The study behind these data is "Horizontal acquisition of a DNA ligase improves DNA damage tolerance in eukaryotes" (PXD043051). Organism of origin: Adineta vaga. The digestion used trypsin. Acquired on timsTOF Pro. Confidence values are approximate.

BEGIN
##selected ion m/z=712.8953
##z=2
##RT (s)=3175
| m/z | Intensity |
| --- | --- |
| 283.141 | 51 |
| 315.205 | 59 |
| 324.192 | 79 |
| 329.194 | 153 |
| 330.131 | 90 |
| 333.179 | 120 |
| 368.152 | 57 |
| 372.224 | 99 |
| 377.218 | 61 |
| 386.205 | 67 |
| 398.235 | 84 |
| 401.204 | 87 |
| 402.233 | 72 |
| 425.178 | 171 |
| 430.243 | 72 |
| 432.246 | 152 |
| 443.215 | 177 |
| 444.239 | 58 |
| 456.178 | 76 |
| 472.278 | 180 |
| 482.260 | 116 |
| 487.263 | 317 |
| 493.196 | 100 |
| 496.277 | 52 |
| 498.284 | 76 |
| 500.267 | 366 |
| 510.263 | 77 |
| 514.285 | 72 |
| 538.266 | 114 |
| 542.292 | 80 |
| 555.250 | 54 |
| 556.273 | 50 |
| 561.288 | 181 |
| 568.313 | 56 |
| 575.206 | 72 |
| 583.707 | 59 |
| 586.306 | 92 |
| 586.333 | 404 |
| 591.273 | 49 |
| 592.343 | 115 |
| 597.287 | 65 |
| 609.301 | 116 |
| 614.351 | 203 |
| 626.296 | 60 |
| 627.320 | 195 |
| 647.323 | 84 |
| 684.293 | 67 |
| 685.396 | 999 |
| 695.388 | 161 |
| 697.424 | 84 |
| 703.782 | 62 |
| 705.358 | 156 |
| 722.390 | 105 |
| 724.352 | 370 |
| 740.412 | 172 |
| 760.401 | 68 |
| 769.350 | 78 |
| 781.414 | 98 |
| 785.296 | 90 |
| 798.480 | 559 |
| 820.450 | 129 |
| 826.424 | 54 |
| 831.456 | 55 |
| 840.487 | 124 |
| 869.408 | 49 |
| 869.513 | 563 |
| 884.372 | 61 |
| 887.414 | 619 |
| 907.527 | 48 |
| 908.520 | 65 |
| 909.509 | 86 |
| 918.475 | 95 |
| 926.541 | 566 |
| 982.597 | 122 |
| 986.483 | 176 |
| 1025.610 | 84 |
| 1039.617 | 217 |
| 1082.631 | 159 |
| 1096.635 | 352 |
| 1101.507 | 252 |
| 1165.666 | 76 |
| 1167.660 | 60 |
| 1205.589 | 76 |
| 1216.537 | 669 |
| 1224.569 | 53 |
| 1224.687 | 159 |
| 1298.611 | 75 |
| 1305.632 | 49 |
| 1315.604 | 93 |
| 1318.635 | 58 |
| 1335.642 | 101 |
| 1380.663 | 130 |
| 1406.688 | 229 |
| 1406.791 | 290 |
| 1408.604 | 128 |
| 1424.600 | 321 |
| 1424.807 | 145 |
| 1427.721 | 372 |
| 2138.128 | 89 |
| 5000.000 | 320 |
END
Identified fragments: 315.205: y3 | 368.152: b5-18 | 372.224: y4 | 425.178: b6-18 | 538.266: b7-18 | 556.273: b7 | 609.301: b8-18 | 614.351: y6 | 627.320: b8 | 685.396: y7 | 722.390: b9-18 | 798.480: y8 | 869.513: y9 | 982.597: y10 | 1039.617: y11 | 1096.635: y12 | 1167.660: y13 | 1224.687: y14
Hits:
- EAGAGGLAIAIEGPAK [0.99]
Formula: C62H105N17O21
Calculated monoisotopic mass: 1423.7671 Da
Precursor mass error: +6.3 ppm
Matched intensity: 27%
Bonds covered: 11 of 15
Looks chimeric with: LETGVQIVVGTPGR, charge 2, m/z 713.41; its peaks: 329.194: y3 | 401.204: b4 | 430.243: y4 | 487.263: y5 | 586.333: y6 | 840.487: b8 | 926.541: y9 | 1025.610: y10 | 1082.631: y11